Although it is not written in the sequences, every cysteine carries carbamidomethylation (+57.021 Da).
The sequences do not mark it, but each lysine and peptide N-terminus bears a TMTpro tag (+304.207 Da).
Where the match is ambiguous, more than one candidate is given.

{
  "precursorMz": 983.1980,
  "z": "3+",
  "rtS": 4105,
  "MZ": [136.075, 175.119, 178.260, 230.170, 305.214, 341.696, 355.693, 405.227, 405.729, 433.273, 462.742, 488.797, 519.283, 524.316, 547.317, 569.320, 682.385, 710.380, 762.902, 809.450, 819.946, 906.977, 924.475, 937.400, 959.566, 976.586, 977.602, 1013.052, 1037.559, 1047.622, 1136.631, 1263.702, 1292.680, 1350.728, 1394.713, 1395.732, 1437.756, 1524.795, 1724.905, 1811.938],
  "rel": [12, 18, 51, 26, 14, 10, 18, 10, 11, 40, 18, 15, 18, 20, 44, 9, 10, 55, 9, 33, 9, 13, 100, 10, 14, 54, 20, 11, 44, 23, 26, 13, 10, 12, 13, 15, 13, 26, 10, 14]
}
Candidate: QNYVDLVSSLSSSSEAPSQGKR, very high
Calculated monoisotopic mass: 2946.5544 Da
Error: +6.0 ppm
Bond coverage: 15 of 21
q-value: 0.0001
Protein match: Enoyl-CoA delta isomerase 2 (Eci2, Q9WUR2)
Location: 107-128
Protein's organism: Mus musculus
Precursor neutral mass: 2946.572 Da
Matched peaks:
- 924.48: b5
- 710.38: b3
- 976.59: y6
- 547.32: b2
- 1037.56: b6
- 433.27: b1
- 809.45: b4
- 1524.80: y12
- 1136.63: b7
- 1047.62: y7
- 524.32: y7^2
- 175.12: y1
- 488.80: y6^2
- 959.57: y6-NH3
- 305.21: intact tag
- 1811.94: y15
- 1437.76: y11
- 1263.70: y9
- 136.08: imm(Y)
- 1350.73: y10
- 1292.68: b9-H2O
- 682.39: a3
- 1724.91: y14
- 762.90: y12^2

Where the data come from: Species sampled: Mus musculus. Proteolytic enzyme: trypsin. Data were collected with HCD fragmentation on Orbitrap Fusion Lumos.